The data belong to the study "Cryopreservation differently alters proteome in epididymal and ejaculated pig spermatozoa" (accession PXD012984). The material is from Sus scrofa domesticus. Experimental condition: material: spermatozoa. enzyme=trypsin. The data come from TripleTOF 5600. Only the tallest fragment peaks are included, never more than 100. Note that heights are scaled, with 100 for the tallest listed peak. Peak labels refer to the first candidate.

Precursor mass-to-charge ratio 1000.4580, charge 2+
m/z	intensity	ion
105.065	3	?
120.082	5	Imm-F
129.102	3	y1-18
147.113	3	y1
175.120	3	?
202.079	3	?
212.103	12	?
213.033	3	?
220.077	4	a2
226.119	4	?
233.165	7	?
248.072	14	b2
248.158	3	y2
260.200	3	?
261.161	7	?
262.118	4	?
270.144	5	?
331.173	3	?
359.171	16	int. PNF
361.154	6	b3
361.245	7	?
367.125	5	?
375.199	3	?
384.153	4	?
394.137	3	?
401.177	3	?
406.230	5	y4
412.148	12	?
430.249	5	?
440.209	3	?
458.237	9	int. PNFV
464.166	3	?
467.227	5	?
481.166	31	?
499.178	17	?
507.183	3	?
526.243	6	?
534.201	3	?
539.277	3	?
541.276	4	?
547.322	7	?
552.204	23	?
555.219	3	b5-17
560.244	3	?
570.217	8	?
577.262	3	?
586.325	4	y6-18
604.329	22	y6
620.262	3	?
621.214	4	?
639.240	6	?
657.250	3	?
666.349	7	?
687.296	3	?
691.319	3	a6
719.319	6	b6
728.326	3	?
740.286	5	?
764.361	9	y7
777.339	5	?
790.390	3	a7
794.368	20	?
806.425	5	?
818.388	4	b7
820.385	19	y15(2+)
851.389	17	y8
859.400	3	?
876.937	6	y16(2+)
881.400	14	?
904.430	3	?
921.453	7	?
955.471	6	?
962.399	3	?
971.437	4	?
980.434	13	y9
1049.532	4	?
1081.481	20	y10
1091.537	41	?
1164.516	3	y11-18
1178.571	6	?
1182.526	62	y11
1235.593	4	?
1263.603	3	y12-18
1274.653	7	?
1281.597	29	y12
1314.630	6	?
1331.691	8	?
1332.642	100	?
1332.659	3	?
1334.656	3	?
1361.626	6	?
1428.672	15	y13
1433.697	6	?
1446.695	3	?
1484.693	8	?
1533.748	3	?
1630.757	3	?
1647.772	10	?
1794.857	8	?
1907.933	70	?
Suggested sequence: SC[Carbamidomethyl]LPNFVTTESC[Carbamidomethyl]PTSATK (confidence 0.99)
Theoretical neutral mass: 1998.9027 Da
Precursor error: -0.6 ppm
Intensity explained: 33%
Bond coverage: 13 of 17
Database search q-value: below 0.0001
Precursor neutral mass: 1998.901 Da